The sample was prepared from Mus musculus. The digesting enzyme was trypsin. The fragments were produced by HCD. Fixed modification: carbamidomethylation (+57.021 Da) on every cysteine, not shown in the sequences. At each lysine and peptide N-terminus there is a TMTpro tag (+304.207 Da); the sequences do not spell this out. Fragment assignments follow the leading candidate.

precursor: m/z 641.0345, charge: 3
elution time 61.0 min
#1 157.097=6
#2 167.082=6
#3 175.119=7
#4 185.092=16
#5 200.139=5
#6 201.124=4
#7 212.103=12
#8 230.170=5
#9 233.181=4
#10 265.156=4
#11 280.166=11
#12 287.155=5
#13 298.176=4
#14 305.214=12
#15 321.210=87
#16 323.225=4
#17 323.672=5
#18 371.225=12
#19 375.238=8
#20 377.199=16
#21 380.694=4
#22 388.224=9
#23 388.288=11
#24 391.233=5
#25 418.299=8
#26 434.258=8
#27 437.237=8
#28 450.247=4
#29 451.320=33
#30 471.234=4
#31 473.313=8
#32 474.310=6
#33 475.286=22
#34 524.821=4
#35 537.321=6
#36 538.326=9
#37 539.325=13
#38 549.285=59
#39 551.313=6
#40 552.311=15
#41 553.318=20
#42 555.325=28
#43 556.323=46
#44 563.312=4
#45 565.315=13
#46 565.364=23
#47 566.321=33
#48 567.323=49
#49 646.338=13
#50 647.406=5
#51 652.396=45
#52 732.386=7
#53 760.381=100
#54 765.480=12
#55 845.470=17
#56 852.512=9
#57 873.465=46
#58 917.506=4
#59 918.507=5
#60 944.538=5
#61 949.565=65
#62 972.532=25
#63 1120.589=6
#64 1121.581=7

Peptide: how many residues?
Length: 12 residues.

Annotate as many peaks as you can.
157.097 int. PS-CO; 167.082 int. PS-H2O; 185.092 int. PS; 201.124 int. SI; 212.103 int. PN; 280.166 int. PSI-H2O; 298.176 int. PSI; 305.214 tag ion; 434.258 b1; 451.320 y1; 475.286 y6++; 524.821 y7++; 549.285 b2; 565.364 y2; 646.338 b3; 652.396 y3; 732.386 a4; 760.381 b4; 765.480 y4; 845.470 a5; 852.512 y5; 873.465 b5; 944.538 a6; 949.565 y6; 972.532 b6

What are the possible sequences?
EDPNLVPSISNK
Confidence: very high, 99%

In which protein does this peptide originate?
Cytochrome c oxidase subunit 5B, mitochondrial (Cox5b, P19536), residues 74 to 85; the same sequence is also encoded elsewhere (other genes: 1).

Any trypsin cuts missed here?
None were missed.

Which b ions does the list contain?
b1, b2, b3, b4, b5 and b6.